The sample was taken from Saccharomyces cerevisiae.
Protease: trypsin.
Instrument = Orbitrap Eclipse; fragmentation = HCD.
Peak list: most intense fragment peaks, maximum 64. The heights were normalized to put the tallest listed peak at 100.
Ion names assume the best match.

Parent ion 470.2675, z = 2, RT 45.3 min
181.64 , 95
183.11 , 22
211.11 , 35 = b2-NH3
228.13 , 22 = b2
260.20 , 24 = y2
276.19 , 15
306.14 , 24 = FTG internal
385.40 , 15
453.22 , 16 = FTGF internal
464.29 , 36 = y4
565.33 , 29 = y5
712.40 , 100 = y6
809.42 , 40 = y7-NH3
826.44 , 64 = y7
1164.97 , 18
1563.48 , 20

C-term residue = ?
Lysine (K)

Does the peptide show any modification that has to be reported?
No reportable modification.

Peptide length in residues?
Its length is 8 residues.

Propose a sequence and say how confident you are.
LNFTGFIK (0.99)

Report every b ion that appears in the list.
b2.

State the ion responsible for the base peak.
The peak at m/z 712.40 is y6: the last 6 residues (FTGFIK), charge 1+.

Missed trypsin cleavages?
The peptide contains none.